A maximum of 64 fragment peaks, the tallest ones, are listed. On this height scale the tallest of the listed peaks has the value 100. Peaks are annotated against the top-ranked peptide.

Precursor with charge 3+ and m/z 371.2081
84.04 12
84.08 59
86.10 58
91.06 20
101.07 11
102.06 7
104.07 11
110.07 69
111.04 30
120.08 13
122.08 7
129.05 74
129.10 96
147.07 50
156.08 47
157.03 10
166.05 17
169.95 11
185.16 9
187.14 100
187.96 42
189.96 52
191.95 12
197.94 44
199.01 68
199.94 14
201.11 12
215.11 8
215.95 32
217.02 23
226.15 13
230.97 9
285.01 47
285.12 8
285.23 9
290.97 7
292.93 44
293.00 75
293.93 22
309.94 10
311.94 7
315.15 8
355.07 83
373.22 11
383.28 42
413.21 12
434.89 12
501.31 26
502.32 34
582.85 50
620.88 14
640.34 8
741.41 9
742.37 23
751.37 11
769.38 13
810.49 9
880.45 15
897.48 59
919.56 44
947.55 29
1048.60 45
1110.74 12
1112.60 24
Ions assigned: 156.08 (y1 +H), 285.12 (y2 +E), 413.21 (y3 +K), 640.34 (y5 +NI), 769.38 (y6 +E), 897.48 (y7 +K), 751.37 (y6-H2O), 880.45 (y7-NH3), 187.14 (a2), 84.04 (imm(E-H2O)), 84.08 (imm(K-NH3)), 86.10 (imm(L/I)), 102.06 (imm(E)), 110.07 (imm(H))
Best hit: TIKENIKEH
P(correct): 99%
Next best: none
PTMs: none | Theoretical neutral mass: 1110.6033 Da | Share of listed intensity explained: 26% | Backbone bonds with an ion: 6 of 8 | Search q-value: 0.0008 | Residues whose order the peaks leave open: T1-I2, N5-I6

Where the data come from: Species listed for the study: Homo sapiens and Human immunodeficiency virus 1. Sample details: strain: CD4.221-C*12:02; material: B lymphoblastoid cells; treatment: HIV-1 NL4-3 PolV472A infection; genotype: virus Pol V472A mutant; time: 3 days post infection; extract: HLA class I peptides (W6/32 immunoprecipitation); fraction: odd fraction pool. No protease digestion was performed before the peptides were measured. Measured on Q Exactive HF.